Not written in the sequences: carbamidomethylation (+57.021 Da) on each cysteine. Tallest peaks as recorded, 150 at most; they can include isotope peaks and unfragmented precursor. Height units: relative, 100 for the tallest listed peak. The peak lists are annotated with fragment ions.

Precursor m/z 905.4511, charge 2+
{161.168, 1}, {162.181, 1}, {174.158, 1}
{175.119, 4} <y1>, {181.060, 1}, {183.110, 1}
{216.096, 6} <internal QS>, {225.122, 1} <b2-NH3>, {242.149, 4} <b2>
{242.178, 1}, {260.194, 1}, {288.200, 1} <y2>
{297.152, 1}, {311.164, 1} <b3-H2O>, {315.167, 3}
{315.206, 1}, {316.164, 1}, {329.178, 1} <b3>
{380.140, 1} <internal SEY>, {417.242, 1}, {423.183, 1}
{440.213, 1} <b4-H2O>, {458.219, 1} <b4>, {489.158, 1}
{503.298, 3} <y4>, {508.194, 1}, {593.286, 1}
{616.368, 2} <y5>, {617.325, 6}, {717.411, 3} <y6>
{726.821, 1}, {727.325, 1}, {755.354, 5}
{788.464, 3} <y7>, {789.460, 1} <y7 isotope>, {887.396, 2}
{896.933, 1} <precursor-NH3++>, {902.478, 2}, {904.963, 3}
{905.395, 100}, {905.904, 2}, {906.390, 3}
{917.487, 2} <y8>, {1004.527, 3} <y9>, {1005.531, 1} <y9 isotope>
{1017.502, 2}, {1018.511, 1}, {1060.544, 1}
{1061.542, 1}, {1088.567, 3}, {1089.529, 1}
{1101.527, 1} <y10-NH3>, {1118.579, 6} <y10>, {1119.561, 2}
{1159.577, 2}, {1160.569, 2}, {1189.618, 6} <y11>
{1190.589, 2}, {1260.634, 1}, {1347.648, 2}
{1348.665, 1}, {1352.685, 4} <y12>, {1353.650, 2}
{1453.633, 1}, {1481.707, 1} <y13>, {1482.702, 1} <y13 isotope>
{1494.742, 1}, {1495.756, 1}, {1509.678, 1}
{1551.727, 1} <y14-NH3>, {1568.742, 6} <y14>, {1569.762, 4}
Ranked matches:
  LQSEYANSEATISQLR [confident]
Molecular formula: C76H124N22O29
Precursor error: -1.6 ppm
Explained intensity: 27%
Bond coverage: 13 of 15
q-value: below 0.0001
Source protein: Early endosome antigen 1 (LOC100758601, A0A8C2LK40)
Organism: Cricetulus griseus

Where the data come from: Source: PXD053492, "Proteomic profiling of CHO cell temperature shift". Organism: Cricetulus griseus. Experimental condition: strain: CHO-K1 (monoclonal antibody producing); material: cells; medium: SFM-II; treatment: 37 °C (no shift). Proteins were digested with trypsin. Fragmentation: HCD; instrument: Orbitrap Eclipse.